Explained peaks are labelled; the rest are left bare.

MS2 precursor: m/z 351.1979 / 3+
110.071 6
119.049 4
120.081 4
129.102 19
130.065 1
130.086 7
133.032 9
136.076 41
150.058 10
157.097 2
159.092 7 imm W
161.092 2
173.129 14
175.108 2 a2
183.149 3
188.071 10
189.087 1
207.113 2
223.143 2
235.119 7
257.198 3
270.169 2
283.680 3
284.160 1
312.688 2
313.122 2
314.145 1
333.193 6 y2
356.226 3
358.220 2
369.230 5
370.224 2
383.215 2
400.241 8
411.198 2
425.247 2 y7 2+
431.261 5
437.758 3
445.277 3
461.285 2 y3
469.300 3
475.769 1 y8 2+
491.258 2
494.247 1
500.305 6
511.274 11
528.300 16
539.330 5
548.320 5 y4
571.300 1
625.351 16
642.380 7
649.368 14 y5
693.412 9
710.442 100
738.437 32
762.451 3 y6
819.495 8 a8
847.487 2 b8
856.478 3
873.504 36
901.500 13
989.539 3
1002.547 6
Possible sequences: {"TTSITSKKW": "high, 90%"}
Modified residues: none
Elemental formula: C47H78N12O15
Precursor error: +0.9 ppm
Explained intensity: 10%
Cleavages seen: 8 of 8
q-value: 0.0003
Residues the ladder does not order: none

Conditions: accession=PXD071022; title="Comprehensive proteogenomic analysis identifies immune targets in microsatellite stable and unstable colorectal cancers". Sample origin: Homo sapiens. The sample: material: primary tumor tissue (colon); clinical group: colorectal adenocarcinoma; extract: HLA class I peptides (W6/32 immunoprecipitation). These peptides were analyzed without prior protease digestion. Instrument for these spectra: Orbitrap Ascend.